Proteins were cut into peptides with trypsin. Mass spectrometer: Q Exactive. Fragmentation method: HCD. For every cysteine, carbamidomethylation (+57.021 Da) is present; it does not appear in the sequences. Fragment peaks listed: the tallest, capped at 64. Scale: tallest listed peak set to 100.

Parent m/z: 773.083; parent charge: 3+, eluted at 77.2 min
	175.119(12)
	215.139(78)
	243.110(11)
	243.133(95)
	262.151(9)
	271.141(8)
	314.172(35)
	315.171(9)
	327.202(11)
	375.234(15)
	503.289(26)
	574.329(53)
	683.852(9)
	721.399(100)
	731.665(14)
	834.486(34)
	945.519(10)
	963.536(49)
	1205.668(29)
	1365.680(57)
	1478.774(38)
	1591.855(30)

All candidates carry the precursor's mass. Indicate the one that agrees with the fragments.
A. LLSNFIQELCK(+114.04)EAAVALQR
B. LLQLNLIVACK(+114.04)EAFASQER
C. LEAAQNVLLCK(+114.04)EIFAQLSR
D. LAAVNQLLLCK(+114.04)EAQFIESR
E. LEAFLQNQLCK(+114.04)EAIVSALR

C fits best. The counts of b and y ions that match are 2 for A, 1 for B, 14 for C, 2 for D and 4 for E.

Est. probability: 99%
Peak identities:
  175.119 y1
  262.151 y2
  375.234 y3
  503.289 y4
  574.329 y5
  721.399 y6
  834.486 y7
  963.536 y8
  1205.668 y9
  1365.680 y10
  1478.774 y11
  1591.855 y12
  243.133 b2
  314.172 b3
  945.519 y8-18
  215.139 a2
  243.110 internal QN
  271.141 internal AAQ
  327.202 internal NVL